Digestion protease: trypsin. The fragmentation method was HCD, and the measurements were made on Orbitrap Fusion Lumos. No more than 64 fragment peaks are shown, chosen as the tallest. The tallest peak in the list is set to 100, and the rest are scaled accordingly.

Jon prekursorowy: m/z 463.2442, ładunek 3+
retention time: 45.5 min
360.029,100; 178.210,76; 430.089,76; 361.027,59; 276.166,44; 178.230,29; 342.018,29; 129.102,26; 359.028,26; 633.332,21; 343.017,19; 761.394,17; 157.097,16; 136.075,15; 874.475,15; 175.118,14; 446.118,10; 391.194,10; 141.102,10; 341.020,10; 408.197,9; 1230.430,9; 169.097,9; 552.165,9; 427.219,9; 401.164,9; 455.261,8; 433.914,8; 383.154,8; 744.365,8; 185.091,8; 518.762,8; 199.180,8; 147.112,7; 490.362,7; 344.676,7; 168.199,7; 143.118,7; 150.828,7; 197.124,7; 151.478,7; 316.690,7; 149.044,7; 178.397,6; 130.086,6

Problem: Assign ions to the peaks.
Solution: 276.17 [y2], 633.33 [y4], 761.39 [y5], 157.10 [a2], 874.48 [y6], 175.12 [y1], 391.19 [y3], 427.22 [int PDTI], 401.16 [b4], 383.15 [b4-H2O], 744.37 [y5-NH3], 185.09 [b2]

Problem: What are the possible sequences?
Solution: SPDTILQK(gg)DTR
ID confidence: 99%

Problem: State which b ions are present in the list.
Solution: b2 and b4.